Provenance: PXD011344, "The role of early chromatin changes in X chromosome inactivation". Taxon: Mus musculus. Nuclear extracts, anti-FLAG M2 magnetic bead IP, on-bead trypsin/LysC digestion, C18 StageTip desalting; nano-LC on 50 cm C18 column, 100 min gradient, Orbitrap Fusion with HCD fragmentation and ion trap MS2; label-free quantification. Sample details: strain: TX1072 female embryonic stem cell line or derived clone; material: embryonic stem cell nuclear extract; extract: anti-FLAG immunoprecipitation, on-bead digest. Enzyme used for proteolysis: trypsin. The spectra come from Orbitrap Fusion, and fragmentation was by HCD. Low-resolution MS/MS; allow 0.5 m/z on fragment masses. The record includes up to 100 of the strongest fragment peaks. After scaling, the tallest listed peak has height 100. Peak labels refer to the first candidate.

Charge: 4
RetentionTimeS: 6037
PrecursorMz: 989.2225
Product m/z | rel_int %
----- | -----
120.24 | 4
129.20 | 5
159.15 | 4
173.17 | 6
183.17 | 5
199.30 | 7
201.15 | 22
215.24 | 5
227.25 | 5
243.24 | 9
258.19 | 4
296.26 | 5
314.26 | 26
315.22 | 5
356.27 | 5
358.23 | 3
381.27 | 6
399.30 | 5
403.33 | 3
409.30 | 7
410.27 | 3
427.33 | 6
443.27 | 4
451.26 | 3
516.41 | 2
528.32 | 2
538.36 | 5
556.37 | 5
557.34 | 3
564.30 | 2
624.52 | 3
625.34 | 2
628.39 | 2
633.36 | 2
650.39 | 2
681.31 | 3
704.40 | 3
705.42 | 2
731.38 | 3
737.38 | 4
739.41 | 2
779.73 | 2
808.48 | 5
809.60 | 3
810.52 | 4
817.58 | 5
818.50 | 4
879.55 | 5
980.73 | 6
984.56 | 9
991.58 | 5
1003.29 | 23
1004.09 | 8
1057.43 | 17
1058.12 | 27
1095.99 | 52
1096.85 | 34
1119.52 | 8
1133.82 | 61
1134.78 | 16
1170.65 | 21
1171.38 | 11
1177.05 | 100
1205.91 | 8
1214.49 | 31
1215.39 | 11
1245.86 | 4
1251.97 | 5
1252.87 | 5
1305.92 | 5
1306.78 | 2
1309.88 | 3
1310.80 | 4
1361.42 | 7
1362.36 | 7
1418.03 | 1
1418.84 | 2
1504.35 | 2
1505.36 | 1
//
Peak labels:
y3 +QQK 403.33
y4 +L 516.41
y6 +NT 731.38
y8 +EM 991.58
y10++ +KQ 624.52
y22++ 1309.88
y23++ +C 1361.42
y27+++ 1057.43
y28+++ +D 1095.99
b2 +EA 201.15
b3 +L 314.26
b4 +I 427.33
b5 +E 556.37
y2-NH3 258.19
y18-H2O++ 1058.12
b2-H2O 183.17
b3-H2O 296.26
b4-H2O 409.30
b5-H2O 538.36
a2 173.17
y30-H2O+++ or y30-NH3+++ 1170.65
prec-H2O++++ 984.56
b4-H2O isotope 410.27
Best match: EALIEIDYGDLCEDLKDAQAEEEIKQEMNTLQQK picked at isotope +1 - 0.70; or EALIEIDYGDLCEDLKDAQAEEEIKQ[Deamidated]EMNTLQQK - 0.10; or EALIEIDYGDLCEDLKDAQ[Deamidated]AEEEIKQEMNTLQQK - 0.05
Protein match: Structural maintenance of chromosomes protein 1A (Smc1a, Q9CU62) | Protein positions: 976-1009 | Taxon: Mus musculus | Neutral mass: 3952.861 Da (M+1 peak)